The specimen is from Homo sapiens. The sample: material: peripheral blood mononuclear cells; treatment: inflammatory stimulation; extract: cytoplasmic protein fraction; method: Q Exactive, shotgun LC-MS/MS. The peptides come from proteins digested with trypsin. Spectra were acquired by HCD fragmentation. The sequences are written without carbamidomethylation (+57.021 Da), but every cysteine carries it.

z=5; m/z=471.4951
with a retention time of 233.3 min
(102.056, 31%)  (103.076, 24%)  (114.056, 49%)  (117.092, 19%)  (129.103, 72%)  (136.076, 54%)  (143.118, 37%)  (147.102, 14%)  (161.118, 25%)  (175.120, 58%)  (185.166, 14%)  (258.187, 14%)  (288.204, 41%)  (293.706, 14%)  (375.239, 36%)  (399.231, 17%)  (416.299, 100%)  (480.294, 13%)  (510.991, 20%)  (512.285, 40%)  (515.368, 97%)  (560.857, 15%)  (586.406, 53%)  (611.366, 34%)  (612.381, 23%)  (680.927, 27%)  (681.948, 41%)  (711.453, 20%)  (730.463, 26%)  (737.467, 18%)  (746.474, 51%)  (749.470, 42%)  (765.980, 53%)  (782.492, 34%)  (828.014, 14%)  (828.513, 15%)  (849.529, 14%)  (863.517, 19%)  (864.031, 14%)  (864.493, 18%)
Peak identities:
y1 +R	175.120
y2 +I	288.204
y3 +K	416.299
y4 +V	515.368
y4^2	258.187
y5 +A	586.406
y5^2	293.706
y6 +Y	749.470
y6^2	375.239
y7 +D	864.493
y11^2	680.927
y12^2 +V	730.463
y13^2 +A	765.980
y13^3	510.991
b1 +[+42.0106]-A	114.056
b4 +ELR	512.285
y8-H2O^2	480.294
imm E	102.056
imm Y	136.076
Candidates, best first: {"[+42.0106]-AELRVLVAVKRVIDYAVKIR": "99%"}
Elemental formula: C108H189N31O27
Theoretical neutral mass: 2352.4369 Da
Mass error: +0.9 ppm
Explained intensity: 60%
From protein: Electron transfer flavoprotein subunit beta (ETFB, P38117)
Location: 2-21
Protein's organism: Homo sapiens
Order not fixed by the main ion series: E2-R4, V5-V7, K10-I13